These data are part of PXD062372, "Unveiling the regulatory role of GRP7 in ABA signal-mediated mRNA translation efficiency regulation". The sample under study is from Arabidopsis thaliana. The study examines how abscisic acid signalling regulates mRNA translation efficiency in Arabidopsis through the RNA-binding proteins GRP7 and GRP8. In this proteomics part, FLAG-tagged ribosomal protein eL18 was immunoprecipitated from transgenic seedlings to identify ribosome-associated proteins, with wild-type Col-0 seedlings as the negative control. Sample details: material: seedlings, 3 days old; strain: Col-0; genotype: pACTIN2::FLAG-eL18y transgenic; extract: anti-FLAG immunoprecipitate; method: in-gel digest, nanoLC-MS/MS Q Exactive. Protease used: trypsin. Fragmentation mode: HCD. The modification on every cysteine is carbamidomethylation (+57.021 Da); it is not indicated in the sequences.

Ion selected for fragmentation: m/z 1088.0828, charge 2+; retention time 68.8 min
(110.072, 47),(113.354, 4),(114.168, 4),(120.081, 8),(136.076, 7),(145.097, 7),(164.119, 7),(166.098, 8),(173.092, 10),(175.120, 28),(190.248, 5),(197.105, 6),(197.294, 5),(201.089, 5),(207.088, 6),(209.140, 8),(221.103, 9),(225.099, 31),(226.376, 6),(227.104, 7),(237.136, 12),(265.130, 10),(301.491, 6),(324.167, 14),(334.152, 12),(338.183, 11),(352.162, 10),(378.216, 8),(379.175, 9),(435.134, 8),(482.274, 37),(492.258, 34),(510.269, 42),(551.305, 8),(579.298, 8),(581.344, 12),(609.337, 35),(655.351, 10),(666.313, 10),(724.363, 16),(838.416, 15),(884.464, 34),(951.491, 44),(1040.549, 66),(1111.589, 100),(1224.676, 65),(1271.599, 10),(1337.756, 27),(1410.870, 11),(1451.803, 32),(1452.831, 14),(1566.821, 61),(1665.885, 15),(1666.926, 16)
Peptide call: TALSHVDNLIAGVTQGFLYR (near certain)
Elemental formula: C98H155N27O29 | Calculated monoisotopic mass: 2174.1484 Da | Error: +1.2 ppm | Explained intensity: 82% | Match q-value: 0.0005 | Neutral mass: 2174.151 Da
Ion assignments: y1 = 175.120; y2 = 338.183; y5 = 655.351; y7 = 884.464; y9 = 1040.549; y10 = 1111.589; y11 = 1224.676; y12 = 1337.756; y13 = 1451.803; y14 = 1566.821; y15 = 1665.885; b2 = 173.092; b5 = 510.269; b6 = 609.337; b7 = 724.363; b8 = 838.416; b9 = 951.491; b5-H2O = 492.258; a2 = 145.097; a5 = 482.274; a6 = 581.344; int. SH-CO = 197.105; int. SH-H2O = 207.088; int. HV-CO = 209.140; int. SH = 225.099; int. HV = 237.136; int. SHV = 324.167; int. HVD = 352.162; imm(H) = 110.072; imm(F) = 120.081; imm(Y) = 136.076